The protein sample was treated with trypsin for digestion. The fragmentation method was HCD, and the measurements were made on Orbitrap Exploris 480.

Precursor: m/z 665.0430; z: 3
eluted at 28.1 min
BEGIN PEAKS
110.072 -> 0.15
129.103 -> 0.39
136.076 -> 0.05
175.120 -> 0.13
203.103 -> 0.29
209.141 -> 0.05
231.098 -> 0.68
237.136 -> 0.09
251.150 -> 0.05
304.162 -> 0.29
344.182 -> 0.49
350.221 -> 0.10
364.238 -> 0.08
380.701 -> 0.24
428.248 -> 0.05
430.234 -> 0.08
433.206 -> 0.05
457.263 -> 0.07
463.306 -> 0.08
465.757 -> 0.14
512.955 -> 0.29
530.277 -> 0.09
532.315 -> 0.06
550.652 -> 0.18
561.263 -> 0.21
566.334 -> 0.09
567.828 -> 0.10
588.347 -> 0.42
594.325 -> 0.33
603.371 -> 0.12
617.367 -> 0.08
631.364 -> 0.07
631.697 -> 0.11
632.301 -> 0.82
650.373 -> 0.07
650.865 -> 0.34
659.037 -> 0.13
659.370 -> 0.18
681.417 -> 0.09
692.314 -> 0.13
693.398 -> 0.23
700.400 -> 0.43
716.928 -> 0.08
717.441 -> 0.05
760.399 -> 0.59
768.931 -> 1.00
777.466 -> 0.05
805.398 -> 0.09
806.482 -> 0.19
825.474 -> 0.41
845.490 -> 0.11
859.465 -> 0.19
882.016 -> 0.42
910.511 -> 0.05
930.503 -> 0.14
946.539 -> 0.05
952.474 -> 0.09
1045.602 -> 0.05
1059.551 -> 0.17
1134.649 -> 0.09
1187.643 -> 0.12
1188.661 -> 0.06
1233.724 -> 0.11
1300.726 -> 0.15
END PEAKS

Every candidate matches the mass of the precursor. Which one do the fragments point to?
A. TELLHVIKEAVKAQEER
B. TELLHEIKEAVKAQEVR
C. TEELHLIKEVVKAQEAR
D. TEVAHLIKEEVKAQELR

A
b and y ions matched to peaks: 35 for A, 10 for B, 4 for C and 4 for D.

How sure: 99%
Marked peaks: H immonium 110.072, y1+ 175.120, a2+ 203.103, int HV-CO 209.141, b2+ 231.098, int HV 237.136, int LH 251.150, y2+ 304.162, b3+ 344.182, int LHV 350.221, int LLH 364.238, y6++ 380.701, y7++ 430.234, y3+ 433.206, b4+ 457.263, int LLHV 463.306, y8++ 465.757, y9++ 530.277, b9++ 532.315, y14+++ 550.652, y4+ 561.263, a5+ 566.334, b10++ 567.828, y15+++ 588.347, b5+ 594.325, b11++ 617.367, y16+++ 631.364, y16+++ M+1 631.697, y5+ 632.301, y11++ 650.865, parent-H2O+++ 659.037, parent-NH3+++ 659.370, b12++ 681.417, b6+ 693.398, y12++ 700.400, b13++ 716.928, y6+ 760.399, y13++ 768.931, b7+ 806.482, y14++ 825.474, b15++ 845.490, y7+ 859.465, y15++ 882.016, y8+ 930.503, y16++ 946.539, b9-H2O+ 1045.602, y9+ 1059.551, b10+ 1134.649, y10+ 1187.643, b11+ 1233.724, y11+ 1300.726